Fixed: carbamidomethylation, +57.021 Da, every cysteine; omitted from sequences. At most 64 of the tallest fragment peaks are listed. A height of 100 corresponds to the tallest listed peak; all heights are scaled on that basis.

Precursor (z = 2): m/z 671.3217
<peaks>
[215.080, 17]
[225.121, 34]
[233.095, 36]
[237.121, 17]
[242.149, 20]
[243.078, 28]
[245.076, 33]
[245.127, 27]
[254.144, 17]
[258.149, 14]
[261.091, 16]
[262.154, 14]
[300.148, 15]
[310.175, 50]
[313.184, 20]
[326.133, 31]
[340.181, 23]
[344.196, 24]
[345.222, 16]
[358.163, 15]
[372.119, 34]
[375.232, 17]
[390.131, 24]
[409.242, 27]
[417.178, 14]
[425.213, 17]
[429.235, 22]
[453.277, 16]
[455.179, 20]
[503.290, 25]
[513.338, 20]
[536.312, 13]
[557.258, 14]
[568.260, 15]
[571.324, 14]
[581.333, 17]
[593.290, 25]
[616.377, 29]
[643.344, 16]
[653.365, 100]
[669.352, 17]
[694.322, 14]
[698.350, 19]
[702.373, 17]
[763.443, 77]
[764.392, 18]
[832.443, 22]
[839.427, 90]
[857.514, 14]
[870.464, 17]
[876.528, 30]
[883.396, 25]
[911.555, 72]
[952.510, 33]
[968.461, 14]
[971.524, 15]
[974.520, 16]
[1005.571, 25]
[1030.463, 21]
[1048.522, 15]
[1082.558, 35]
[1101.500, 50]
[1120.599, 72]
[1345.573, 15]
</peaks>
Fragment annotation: y2 +YK = 310.175; y3 +V = 409.242; y5 +PF = 653.365; y7 +GE = 839.427; y8 +L = 952.510; b2 +EM = 261.091; b3 +E = 390.131; y6-H2O = 764.392; b2-H2O = 243.078; b3-H2O = 372.119; a2 = 233.095; int(PFV) = 344.196
Sequence: EMELGEPFVYK
Probability correct: 99%
Runners-up: none
PTMs: none | Monoisotopic mass: 1340.6322 Da | Precursor mass error: -2.5 ppm | Intensity explained: 28% | Precursor neutral mass: 1340.629 Da | Order not shown by the fragments: E1-M2, G5-E6, P7-F8, Y10-K11

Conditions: The sample was obtained from Arabidopsis thaliana. Sample details: extract: IgG bead affinity purification, in-gel tryptic digest. Protein digestion was performed with trypsin. The mass spectrometer was maXis.